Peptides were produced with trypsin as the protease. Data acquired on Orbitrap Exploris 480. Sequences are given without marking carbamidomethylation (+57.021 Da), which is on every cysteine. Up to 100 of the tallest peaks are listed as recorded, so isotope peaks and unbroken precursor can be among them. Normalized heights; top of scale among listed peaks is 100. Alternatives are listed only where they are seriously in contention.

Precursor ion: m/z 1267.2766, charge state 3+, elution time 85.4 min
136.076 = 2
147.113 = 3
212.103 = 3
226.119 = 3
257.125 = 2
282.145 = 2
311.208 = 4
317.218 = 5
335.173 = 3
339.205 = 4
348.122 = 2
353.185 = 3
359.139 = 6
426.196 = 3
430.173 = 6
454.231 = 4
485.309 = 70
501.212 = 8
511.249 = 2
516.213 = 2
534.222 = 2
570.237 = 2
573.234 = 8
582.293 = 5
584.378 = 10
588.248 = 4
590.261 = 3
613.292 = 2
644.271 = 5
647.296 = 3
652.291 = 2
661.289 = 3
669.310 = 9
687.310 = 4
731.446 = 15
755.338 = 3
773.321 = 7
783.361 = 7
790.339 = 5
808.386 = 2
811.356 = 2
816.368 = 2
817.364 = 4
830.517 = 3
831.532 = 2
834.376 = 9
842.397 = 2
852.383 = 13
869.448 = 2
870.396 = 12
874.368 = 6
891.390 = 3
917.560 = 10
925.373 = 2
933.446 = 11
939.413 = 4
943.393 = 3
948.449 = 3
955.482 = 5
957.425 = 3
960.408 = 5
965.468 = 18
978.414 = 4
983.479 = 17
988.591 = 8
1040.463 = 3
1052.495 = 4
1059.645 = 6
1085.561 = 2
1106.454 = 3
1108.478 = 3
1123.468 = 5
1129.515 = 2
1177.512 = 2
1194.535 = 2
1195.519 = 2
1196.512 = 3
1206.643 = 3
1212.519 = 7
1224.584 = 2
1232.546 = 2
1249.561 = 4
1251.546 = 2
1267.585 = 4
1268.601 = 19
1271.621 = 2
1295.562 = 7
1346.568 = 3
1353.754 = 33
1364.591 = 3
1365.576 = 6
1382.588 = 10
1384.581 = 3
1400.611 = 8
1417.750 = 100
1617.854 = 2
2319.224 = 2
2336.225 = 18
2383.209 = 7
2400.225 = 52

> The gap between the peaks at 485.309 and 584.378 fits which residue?
The gap amounts to 99.069; the matching residue is valine (V) at residue mass 99.068.

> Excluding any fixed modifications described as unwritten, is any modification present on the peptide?
Yes, namely oxidation on M5 and oxidation on M27.

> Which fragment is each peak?
- 147.113: y1 +K
- 317.218: y3 +GL
- 485.309: y5 +PA
- 584.378: y6 +V
- 731.446: y7 +F
- 830.517: y8 +V
- 988.591: y10 +AS
- 1206.643: y12 +M[Oxidation]A
- 1417.750: y14 +PN
- 1617.854: y16 +SI
- 2400.225: y25
- 1224.584: y37 3+
- 257.125: b2 +QQ
- 590.261: b5 +SVM[Oxidation]
- 790.339: b7 +AE
- 891.390: b8 +T
- 978.414: b9 +S
- 1212.519: b11 +YA
- 1400.611: b13 +TS
- 1353.754: y14-CH4SO
- 2336.225: y25-CH4SO
- 2383.209: y25-NH3
- 426.196: b4-NH3
- 573.234: b5-NH3
- 644.271: b6-NH3
- 773.321: b7-NH3
- 874.368: b8-NH3
- 960.408: b9-H2O
- 1123.468: b10-H2O
- 1295.562: b12-H2O
- 1382.588: b13-H2O
- 212.103: int PN
- 226.119: int PAG
- 282.145: int SPP
- 339.205: int PAGL
- 348.122: int M[Oxidation]AE
- 353.185: int PPSA
- 359.139: int PNM[Oxidation]
- 430.173: int PNM[Oxidation]A
- 454.231: int PPSAT
- 501.212: int PNM[Oxidation]AA
- 511.249: int PPSATG
- 588.248: int PNM[Oxidation]AAS
- 136.076: imm(Y)

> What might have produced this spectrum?
1. QQSVM[Oxidation]AETSYATSPPSATGASNSIPNM[Oxidation]AASVFVPAGLK, confident, 99%